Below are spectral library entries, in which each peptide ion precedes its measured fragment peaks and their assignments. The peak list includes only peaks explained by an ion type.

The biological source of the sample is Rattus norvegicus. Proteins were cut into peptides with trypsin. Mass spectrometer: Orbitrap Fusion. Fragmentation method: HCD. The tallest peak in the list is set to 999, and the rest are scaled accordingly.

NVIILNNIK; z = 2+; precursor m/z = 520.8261
(186.124) 999 (a2)
(199.180) 71 (int(II-CO))
(214.118) 413 (b2)
(227.175) 55 (int(II))
(327.203) 131 (b3)
(342.175) 49 (int(LNN))
(374.239) 61 (y3)
(455.260) 50 (int(ILNN))
(471.256) 36 (y4-NH3)
(488.283) 91 (y4)
(601.366) 243 (y5)
(714.450) 337 (y6)
(810.511) 34 (y7-NH3)
(827.534) 499 (y7)
Posterior probability: 99%

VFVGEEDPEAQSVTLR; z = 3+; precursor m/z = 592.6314
(120.081) 396 (immonium F)
(175.118) 310 (y1)
(219.149) 717 (a2)
(247.145) 688 (b2)
(389.250) 469 (y3)
(488.320) 214 (y4)
(500.771) 265 (y9²⁺)
(575.352) 999 (y5)
(703.411) 662 (y6)
(774.446) 601 (y7)
(776.331) 279 (b7)
(1000.537) 340 (y9)
(1002.456) 189 (b9)
Posterior probability: 99%

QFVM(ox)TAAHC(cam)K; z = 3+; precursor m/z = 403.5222
(110.071) 357 (immonium H)
(120.081) 999 (immonium F)
(129.102) 685 (y1-H2O)
(130.086) 356 (y1-NH3)
(147.113) 744 (y1)
(307.143) 708 (y2)
(335.160) 270 (y6-H2O²⁺)
(417.684) 426 (y7²⁺)
(444.202) 425 (y3)
(467.219) 276 (y8²⁺)
(515.239) 754 (y4)
(586.277) 445 (y5)
(687.325) 575 (y6)
Posterior probability: 99%

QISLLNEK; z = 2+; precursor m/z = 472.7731
(129.102) 157 (y1-H2O)
(130.086) 76 (y1-NH3)
(147.113) 173 (y1)
(173.128) 292 (int(IS-CO))
(201.123) 138 (int(IS))
(214.155) 457 (a2)
(224.139) 127 (b2-H2O)
(225.122) 77 (b2-NH3)
(228.135) 52 (int(LN))
(242.150) 76 (b2)
(244.093) 60 (int(NE))
(258.145) 116 (y2-H2O)
(276.155) 121 (y2)
(311.170) 56 (b3-H2O)
(312.154) 97 (b3-NH3)
(373.171) 107 (y3-NH3)
(390.199) 337 (y3)
(424.255) 84 (b4-H2O)
(463.768) 800 (parent-H2O²⁺)
(503.282) 654 (y4)
(537.339) 71 (b5-H2O)
(616.365) 191 (y5)
(651.383) 93 (b6-H2O)
(703.398) 999 (y6)
(780.422) 55 (b7-H2O)
Posterior probability: 99%